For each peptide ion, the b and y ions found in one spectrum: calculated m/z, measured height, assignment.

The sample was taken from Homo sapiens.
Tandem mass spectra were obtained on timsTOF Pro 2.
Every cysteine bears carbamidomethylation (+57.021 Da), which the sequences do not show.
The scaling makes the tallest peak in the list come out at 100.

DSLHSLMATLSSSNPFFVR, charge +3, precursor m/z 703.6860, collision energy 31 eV
421.256 34 y3
478.729 61 b9++
520.762 62 y9++
568.324 41 y4
578.787 40 b11++
653.325 45 b6
665.377 100 y5
779.420 29 y6
784.366 30 b7
855.403 77 b8
866.452 34 y7
953.484 36 y8
956.451 29 b9
1040.516 36 y9

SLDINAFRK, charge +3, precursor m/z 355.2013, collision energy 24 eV
201.123 17 b2
303.214 17 y2
316.150 18 b3
318.185 30 y5++
429.234 13 b4
450.282 11 y3
521.319 65 y4
635.362 100 y5
748.446 29 y6
863.473 28 y7

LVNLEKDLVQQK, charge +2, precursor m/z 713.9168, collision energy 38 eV
213.160 100 b2
327.203 90 b3
403.230 41 y3
440.287 23 b4
502.298 73 y4
615.382 44 y5
697.424 70 b6
730.409 61 y6
812.451 46 b7
858.504 56 y7
925.535 31 b8
987.547 34 y8
1024.604 49 b9
1100.631 36 y9
1152.662 17 b10
1214.674 56 y10
1280.721 33 b11